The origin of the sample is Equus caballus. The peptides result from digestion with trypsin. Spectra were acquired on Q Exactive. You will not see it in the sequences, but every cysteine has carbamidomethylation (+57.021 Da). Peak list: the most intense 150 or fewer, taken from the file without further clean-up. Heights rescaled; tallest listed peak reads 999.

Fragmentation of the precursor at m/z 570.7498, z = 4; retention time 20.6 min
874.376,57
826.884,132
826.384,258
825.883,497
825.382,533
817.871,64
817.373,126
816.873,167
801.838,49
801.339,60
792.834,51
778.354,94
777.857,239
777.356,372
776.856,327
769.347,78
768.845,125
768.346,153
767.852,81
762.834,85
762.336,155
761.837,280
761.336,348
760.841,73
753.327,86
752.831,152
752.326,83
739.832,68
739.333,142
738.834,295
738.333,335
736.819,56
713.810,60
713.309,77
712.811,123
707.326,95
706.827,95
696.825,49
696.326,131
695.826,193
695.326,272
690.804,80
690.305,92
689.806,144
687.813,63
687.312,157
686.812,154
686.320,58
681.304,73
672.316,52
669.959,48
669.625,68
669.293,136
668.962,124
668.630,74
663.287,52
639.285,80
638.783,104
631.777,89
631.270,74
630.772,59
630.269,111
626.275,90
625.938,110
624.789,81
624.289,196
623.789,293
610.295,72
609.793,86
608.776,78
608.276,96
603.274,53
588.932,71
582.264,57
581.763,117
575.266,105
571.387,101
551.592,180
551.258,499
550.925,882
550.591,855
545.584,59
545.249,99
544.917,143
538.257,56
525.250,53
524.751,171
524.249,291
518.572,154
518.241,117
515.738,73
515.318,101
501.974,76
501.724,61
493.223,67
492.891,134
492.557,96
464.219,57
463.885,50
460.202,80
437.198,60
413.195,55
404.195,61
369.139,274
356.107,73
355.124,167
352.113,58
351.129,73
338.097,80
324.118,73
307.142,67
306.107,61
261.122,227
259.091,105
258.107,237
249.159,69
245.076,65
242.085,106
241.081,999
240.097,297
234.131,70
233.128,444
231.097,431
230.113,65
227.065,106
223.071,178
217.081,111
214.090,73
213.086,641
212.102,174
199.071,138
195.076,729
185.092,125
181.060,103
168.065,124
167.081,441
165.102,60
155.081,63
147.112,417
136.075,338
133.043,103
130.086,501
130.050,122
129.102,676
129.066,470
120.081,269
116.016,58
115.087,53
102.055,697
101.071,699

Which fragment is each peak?
147.112	y(1)
307.142	y(2)
404.195	y(3)
518.241	y(5)
524.249	y(9)^2
581.763	y(10)^2
638.783	y(11)^2
695.326	y(12)^2
463.885	y(12)^3
776.856	y(13)^2
825.382	y(14)^2
550.591	y(14)^3
588.932	y(15)^3
259.091	b(2)
129.102	y(1)-H2O
130.086	y(1)-NH3
515.738	y(9)-NH3^2
630.269	y(11)-NH3^2
686.320	y(12)-H2O^2
686.812	y(12)-NH3^2
767.852	y(13)-H2O^2
768.346	y(13)-NH3^2
816.873	y(14)-NH3^2
241.081	b(2)-H2O
369.139	b(3)-H2O
102.055	a(1)
231.097	a(2)
212.102	internal GGP
603.274	internal PYLND
101.071	imm. Q
133.043	imm. C(cam)
136.075	imm. Y
242.085	b(2)-H2O isotope
464.219	y(12)^3 isotope
524.751	y(9)^2 isotope
525.250	y(9)^2 2nd isotope
550.925	y(14)^3 isotope
551.258	y(14)^3 2nd isotope
551.592	y(14)^3 3rd isotope
582.264	y(10)^2 isotope
630.772	y(11)-NH3^2 isotope
631.270	y(11)-NH3^2 2nd isotope
631.777	y(11)-NH3^2 3rd isotope
639.285	y(11)^2 isotope
687.312	y(12)-NH3^2 isotope
687.813	y(12)-NH3^2 2nd isotope
695.826	y(12)^2 isotope
696.326	y(12)^2 2nd isotope
696.825	y(12)^2 3rd isotope
768.845	y(13)-NH3^2 isotope
769.347	y(13)-NH3^2 2nd isotope
777.356	y(13)^2 isotope
777.857	y(13)^2 2nd isotope
778.354	y(13)^2 3rd isotope
817.373	y(14)-NH3^2 isotope
817.871	y(14)-NH3^2 2nd isotope
825.883	y(14)^2 isotope
826.384	y(14)^2 2nd isotope
826.884	y(14)^2 3rd isotope

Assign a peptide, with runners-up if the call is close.
EEQEDPYLNDRCRGGGPCK
Estimated confidence: 99%

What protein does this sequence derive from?
Fibulin-1 (FBLN1, A0A3Q2GXX5), residues 171 to 189.

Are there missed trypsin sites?
2 missed: after R11 and R13.